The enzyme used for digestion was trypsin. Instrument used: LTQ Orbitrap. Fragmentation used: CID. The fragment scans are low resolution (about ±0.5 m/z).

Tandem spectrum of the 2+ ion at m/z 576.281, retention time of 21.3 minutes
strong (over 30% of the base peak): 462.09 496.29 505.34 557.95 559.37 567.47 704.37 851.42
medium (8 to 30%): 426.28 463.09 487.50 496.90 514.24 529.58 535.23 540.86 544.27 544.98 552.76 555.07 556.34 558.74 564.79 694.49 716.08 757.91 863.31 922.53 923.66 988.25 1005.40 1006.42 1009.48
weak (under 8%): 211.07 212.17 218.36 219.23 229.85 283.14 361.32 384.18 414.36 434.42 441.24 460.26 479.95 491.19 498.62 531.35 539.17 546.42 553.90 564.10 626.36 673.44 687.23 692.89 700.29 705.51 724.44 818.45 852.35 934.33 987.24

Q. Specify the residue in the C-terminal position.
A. The residue is lysine (K).

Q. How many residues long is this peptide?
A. Number of residues: 11.

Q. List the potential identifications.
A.
  AASAM(ox)QNPFAK (confidence 0.99)

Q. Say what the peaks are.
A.
* 704.37 = y6
* 851.42 = y7
* 426.28 = y7++
* 922.53 = y8
* 1009.48 = y9
* 505.34 = y9++
* 540.86 = y10++
* 934.33 = b9
* 1005.40 = b10
* 687.23 = y6-NH3
* 212.17 = b3-H2O
* 283.14 = b4-H2O
* 988.25 = b10-NH3
* 462.09 = y4 or y8++
* 567.47 = p-H2O++
* 705.51 = y6 M+1
* 852.35 = y7 M+1
* 1006.42 = b10 M+1